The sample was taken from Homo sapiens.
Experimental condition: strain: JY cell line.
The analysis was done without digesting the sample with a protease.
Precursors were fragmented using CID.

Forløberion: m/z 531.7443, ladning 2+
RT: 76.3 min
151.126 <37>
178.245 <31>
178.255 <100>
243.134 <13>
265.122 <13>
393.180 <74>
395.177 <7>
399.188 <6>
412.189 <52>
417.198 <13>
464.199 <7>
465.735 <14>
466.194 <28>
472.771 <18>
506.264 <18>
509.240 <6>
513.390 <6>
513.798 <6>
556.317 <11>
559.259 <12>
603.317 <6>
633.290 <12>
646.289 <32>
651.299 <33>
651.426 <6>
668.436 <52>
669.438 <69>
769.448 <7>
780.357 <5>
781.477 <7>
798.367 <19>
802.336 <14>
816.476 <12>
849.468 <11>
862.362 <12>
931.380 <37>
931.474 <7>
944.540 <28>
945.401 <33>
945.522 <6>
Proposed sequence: SLSESFFM(ox)V - 99%
Monoisotopic mass: 1061.4739 Da
Precursor mass error: +0.1 ppm
Cleavages seen: 6 of 8
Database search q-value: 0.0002
Organism: Homo sapiens
Order not fixed by the main ion series: S1-L2, S3-E4
Peak assignments: y3 = 412.19, b8 = 945.40, b6 = 651.30, y5 = 646.29, b7 = 798.37, b4 = 417.20, y2 = 265.12, y4 = 559.26, b6-H2O = 633.29, y7 = 862.36, b4-H2O = 399.19, b7-H2O = 780.36